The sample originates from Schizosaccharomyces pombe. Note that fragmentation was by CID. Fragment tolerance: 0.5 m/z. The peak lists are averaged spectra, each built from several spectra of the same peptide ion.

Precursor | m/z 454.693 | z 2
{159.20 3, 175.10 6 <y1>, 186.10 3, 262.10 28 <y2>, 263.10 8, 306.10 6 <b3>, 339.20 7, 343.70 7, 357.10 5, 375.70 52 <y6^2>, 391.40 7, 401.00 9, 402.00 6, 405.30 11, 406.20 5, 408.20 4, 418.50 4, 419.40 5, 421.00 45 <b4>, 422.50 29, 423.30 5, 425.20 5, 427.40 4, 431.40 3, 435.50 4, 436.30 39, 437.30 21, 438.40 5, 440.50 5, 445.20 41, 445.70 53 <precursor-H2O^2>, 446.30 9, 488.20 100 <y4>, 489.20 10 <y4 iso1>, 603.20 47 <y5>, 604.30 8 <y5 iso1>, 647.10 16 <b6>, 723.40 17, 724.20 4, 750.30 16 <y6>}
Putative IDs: {"TGM(ox)DPESR": 0.99}
Mods: oxidation on M3 | Monoisotopic mass: 907.3705 Da | Intensity explained: 58%